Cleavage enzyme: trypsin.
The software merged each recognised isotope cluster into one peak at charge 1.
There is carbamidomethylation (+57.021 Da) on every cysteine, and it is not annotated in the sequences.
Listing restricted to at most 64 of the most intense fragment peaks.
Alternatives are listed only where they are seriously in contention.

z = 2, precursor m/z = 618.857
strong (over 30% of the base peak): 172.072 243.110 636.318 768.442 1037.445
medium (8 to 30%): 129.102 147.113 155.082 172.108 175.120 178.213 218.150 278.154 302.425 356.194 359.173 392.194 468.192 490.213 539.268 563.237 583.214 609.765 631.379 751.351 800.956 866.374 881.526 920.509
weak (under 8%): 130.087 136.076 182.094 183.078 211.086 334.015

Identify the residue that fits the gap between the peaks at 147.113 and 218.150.
gap=71.037; residue=alanine (A); residue mass=71.037

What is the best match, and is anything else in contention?
GNALIHSINVAK 99%

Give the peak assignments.
768.442  y7
243.110  b3
172.072  b2
881.526  y8
147.113  y1
356.194  b4
129.102  y1-18
631.379  y6
920.509  b9
218.150  y2
130.087  y1-17

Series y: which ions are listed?
y1, y2, y6, y7 and y8.

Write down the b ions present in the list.
b2, b3, b4 and b9.